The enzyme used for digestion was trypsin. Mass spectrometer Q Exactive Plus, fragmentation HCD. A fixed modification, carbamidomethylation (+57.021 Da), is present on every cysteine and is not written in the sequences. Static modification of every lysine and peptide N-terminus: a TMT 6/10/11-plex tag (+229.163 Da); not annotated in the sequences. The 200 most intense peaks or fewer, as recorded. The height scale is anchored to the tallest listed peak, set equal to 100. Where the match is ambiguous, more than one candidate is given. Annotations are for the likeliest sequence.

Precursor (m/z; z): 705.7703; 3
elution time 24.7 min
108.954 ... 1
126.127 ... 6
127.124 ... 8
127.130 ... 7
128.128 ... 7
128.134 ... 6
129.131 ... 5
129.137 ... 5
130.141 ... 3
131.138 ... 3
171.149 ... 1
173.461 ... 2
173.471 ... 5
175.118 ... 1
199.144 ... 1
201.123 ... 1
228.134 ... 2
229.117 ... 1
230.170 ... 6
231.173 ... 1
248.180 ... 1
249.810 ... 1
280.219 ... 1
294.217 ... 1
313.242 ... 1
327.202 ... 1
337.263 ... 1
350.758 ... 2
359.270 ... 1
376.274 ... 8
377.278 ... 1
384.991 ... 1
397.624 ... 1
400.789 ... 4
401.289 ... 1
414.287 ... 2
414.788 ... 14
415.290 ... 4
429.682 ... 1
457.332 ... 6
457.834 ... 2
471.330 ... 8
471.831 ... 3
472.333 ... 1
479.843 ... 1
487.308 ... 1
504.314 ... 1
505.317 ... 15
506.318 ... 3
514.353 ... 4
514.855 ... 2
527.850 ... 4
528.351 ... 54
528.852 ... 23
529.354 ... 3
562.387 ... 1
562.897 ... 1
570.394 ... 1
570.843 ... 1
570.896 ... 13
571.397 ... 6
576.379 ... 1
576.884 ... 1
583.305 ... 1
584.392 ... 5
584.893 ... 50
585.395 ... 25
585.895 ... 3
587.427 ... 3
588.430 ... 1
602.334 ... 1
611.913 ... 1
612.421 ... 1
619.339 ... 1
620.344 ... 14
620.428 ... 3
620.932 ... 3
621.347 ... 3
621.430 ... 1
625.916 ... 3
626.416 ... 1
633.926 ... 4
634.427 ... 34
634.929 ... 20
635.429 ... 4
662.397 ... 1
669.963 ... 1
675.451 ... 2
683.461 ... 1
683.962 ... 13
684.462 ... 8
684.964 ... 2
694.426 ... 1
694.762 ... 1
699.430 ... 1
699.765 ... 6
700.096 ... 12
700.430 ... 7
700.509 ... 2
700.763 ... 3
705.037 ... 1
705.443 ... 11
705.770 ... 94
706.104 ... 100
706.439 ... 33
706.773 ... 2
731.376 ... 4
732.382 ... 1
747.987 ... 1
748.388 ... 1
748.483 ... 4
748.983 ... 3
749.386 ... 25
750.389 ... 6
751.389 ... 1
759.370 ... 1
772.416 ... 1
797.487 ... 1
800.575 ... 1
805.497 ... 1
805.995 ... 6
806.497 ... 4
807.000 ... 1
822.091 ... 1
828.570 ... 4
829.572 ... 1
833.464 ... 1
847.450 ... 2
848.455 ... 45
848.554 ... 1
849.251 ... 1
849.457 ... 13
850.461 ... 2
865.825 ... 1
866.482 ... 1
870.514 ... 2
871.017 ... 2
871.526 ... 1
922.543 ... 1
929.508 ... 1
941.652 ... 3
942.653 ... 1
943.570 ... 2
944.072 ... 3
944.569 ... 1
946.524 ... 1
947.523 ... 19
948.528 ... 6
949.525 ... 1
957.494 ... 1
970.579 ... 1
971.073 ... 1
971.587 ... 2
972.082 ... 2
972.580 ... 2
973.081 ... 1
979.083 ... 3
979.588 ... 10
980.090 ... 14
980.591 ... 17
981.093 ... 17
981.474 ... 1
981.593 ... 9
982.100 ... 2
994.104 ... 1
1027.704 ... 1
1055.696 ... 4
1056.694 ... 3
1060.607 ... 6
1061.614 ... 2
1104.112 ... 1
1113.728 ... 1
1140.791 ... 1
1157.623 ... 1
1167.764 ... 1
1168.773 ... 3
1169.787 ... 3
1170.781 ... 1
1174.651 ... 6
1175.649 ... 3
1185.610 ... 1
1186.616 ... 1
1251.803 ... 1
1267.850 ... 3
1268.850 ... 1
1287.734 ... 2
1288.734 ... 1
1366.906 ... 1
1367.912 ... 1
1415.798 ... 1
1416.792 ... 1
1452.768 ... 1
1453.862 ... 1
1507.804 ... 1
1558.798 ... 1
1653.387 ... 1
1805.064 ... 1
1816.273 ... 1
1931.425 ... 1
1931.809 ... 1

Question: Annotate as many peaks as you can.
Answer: 126.127 [reporter ion], 127.124 [reporter ion], 127.130 [reporter ion], 128.128 [reporter ion], 128.134 [reporter ion], 129.131 [reporter ion], 129.137 [reporter ion], 130.141 [reporter ion], 131.138 [reporter ion], 171.149 [VV-CO internal], 199.144 [VV internal], 201.123 [VE-CO internal], 228.134 [IN internal], 229.117 [VE internal], 230.170 [whole tag], 231.173 [whole tag M+1], 294.217 [b1 2+], 327.202 [NLV internal], 350.758 [b2 2+], 376.274 [y1], 377.278 [y1 M+1], 414.788 [b3 2+], 415.290 [b3 2+ M+1], 471.330 [b4 2+], 471.831 [b4 2+ M+1], 472.333 [b4 2+ M+2], 487.308 [y2-H2O], 505.317 [y2], 506.318 [y2 M+1], 528.351 [b5 2+], 528.852 [b5 2+ M+1], 529.354 [b5 2+ M+2], 576.379 [b6-NH3 2+], 576.884 [b6-NH3 2+ M+1], 584.893 [b6 2+], 585.395 [b6 2+ M+1], 585.895 [b6 2+ M+2], 587.427 [b1], 588.430 [b1 M+1], 602.334 [y3-H2O], 620.344 [y3], 621.347 [y3 M+1], 625.916 [b7-NH3 2+], 626.416 [b7-NH3 2+ M+1], 634.427 [b7 2+], 634.929 [b7 2+ M+1], 635.429 [b7 2+ M+2], 675.451 [b8-NH3 2+], 683.962 [b8 2+], 684.462 [b8 2+ M+1], 684.964 [b8 2+ M+2], 699.765 [prec-H2O 3+], 700.096 [prec-NH3 3+], 700.430 [prec-NH3 3+ M+1], 700.509 [b2], 700.763 [prec-NH3 3+ M+2], 705.770 [prec 3+], 706.104 [prec 3+ M+1], 706.439 [prec 3+ M+2], 706.773 [prec 3+ M+3], 731.376 [y4-H2O], 732.382 [y4-H2O M+1], 748.483 [b9 2+], 748.983 [b9 2+ M+1], 749.386 [y4], 750.389 [y4 M+1], 751.389 [y4 M+2], 797.487 [b10-NH3 2+], 800.575 [a3], 805.995 [b10 2+], 806.497 [b10 2+ M+1], 807.000 [b10 2+ M+2], 828.570 [b3], 829.572 [b3 M+1], 848.455 [y5], 849.457 [y5 M+1], 850.461 [y5 M+2], 870.514 [b11 2+], 871.017 [b11 2+ M+1], 871.526 [b11 2+ M+2], 929.508 [y6-H2O], 941.652 [b4], 942.653 [b4 M+1], 947.523 [y6], 948.528 [y6 M+1], 949.525 [y6 M+2], 1027.704 [a5], 1055.696 [b5], 1056.694 [b5 M+1], 1060.607 [y7], 1061.614 [y7 M+1], 1140.791 [a6], 1157.623 [y8-NH3], 1168.773 [b6], 1174.651 [y8], 1175.649 [y8 M+1], 1267.850 [b7], 1268.850 [b7 M+1], 1287.734 [y9], 1288.734 [y9 M+1], 1366.906 [b8], 1367.912 [b8 M+1], 1415.798 [y10], 1416.792 [y10 M+1]

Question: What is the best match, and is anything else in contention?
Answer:
  KLQINLVVEDEK (confidence 99%)